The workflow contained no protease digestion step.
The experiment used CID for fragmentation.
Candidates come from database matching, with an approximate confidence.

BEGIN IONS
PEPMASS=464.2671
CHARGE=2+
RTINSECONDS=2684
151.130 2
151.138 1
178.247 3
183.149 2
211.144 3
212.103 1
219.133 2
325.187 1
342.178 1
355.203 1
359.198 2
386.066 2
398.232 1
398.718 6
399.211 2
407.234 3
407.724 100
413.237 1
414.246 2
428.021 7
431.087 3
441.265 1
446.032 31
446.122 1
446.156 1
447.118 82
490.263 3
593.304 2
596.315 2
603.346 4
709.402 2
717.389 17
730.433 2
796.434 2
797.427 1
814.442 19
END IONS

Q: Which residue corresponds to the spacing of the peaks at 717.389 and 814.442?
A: Gap of 97.053 observed, consistent with residue mass 97.053 for proline (P).

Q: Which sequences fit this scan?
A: IPNLRDSL
Reliability: 99%

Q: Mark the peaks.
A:
- y_7²⁺, 407.724
- y_7, 814.442
- y_6, 717.389
- b_7²⁺, 398.718
- y_5, 603.346
- y_4, 490.263
- b_2, 211.144
- y_7-NH3²⁺, 399.211
- b_7, 796.434
- b_6, 709.402
- y_6²⁺, 359.198
- y_2, 219.133
- int(PNLRD), 596.315
- a_2, 183.149
- b_3, 325.187
- b_6²⁺, 355.203
- int(PN), 212.103

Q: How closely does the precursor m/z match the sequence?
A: From the calculated m/z, 464.2665, an error of +1.2 ppm follows.